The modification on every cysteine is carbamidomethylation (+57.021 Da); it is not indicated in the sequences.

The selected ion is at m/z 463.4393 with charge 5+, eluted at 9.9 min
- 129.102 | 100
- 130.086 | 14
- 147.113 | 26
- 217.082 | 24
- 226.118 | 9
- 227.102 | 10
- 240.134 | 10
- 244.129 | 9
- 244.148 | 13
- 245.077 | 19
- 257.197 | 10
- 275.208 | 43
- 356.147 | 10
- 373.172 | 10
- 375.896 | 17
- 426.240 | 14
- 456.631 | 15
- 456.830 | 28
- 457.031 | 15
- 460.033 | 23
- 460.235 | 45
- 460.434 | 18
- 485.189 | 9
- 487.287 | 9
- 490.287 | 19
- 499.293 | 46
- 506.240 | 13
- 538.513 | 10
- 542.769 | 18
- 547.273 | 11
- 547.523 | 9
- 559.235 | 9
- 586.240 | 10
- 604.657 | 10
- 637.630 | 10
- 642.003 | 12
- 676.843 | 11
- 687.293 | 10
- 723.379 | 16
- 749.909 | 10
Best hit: KDEEGQKEEDKPRKEPDKK, probability 0.99
Modified residues: none
Formula: C96H161N29O37
Theoretical neutral mass: 2312.1608 Da
Precursor error: -0.3 ppm
Explained intensity: 74%
Backbone bonds with an ion: 10 of 18
Protein's organism: Homo sapiens
Labelled peaks:
- 129.102 | 100 y1-H2O
- 130.086 | 14 y1-NH3
- 147.113 | 26 y1
- 217.082 | 24 int(DE-CO)
- 226.118 | 9 b2-H2O
- 227.102 | 10 b2-NH3
- 240.134 | 10 ?
- 244.129 | 9 b2
- 244.148 | 13 y4 2+
- 245.077 | 19 int(DE)
- 257.197 | 10 y2-H2O
- 275.208 | 43 y2
- 356.147 | 10 b3-NH3
- 373.172 | 10 b3
- 375.896 | 17 y9 3+
- 426.240 | 14 ?
- 456.631 | 15 ?
- 456.830 | 28 ?
- 457.031 | 15 ?
- 460.033 | 23 prec-NH3 5+
- 460.235 | 45 prec-NH3 5+ iso1
- 460.434 | 18 prec-NH3 5+ iso2
- 485.189 | 9 b4-NH3
- 487.287 | 9 y4
- 490.287 | 19 y8-H2O 2+
- 499.293 | 46 y8 2+
- 506.240 | 13 ?
- 538.513 | 10 ?
- 542.769 | 18 ?
- 547.273 | 11 ?
- 547.523 | 9 ?
- 559.235 | 9 b5
- 586.240 | 10 b10-NH3 2+
- 604.657 | 10 y15 3+
- 637.630 | 10 ?
- 642.003 | 12 ?
- 676.843 | 11 ?
- 687.293 | 10 b6
- 723.379 | 16 int(PRKEPD)
- 749.909 | 10 ?

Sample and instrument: Derived from Homo sapiens. Sample conditions: clinical group: histologically normal; time: fetal; material: gut; extract: basic reversed-phase peptide fractionation; method: basic reversed-phase fractionation, LTQ Orbitrap Elite; fraction: 20. Protein cleavage by trypsin. Which fragmentation method? HCD.